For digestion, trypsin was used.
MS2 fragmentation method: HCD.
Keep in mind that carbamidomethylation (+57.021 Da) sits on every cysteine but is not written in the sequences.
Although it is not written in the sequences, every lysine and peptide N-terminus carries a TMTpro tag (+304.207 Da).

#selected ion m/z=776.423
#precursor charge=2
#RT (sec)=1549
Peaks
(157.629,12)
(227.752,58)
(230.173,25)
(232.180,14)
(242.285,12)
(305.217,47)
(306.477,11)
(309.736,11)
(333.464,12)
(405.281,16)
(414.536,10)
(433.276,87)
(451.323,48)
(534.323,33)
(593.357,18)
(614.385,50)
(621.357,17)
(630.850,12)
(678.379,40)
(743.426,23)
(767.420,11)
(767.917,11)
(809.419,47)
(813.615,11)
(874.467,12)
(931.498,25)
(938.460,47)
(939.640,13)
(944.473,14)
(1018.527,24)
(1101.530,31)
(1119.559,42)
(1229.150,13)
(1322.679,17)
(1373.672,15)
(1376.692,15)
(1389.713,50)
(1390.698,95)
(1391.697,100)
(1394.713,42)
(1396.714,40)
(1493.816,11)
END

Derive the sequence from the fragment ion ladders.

The uncharged mass of the precursor at m/z 776.423 (2+) is 1550.831 Da.

y series, read from the C-terminus, starting from water plus a proton (19.018):
y1 451.323: +432.305 = K(+304.21)
y2 614.385: +163.062 = Y
y3 743.426: +129.041 = E
y4 874.467: +131.041 = M
y5 931.498: +57.031 = G
y6 1018.527: +87.029 = S
y7 1119.559: +101.032 = T
The last y ion falls 432.28 short of MH+, which corresponds to Q with the terminal +304.21

b series from the N-terminal end, starting value H+ (1.007):
b1 433.276: +432.269 = Q with the terminal +304.21
b2 534.323: +101.047 = T
b3 621.357: +87.034 = S
b4 678.379: +57.022 = G
b5 809.419: +131.040 = M
b6 938.460: +129.041 = E
b7 1101.530: +163.070 = Y
MH+ less water exceeds the last b ion by 432.30, corresponding to K(+304.21)

With a calculated mass of 1550.826 Da, QTSGMEYK is the matched peptide.

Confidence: 0.99
Fragment ions:
mz,ion
305.217,intact tag
405.281,a1
433.276,b1
451.323,y1
534.323,b2
593.357,a3
614.385,y2
621.357,b3
678.379,b4
743.426,y3
767.420,p-18^2
767.917,p-17^2
809.419,b5
874.467,y4
931.498,y5
938.460,b6
1018.527,y6
1101.530,b7
1119.559,y7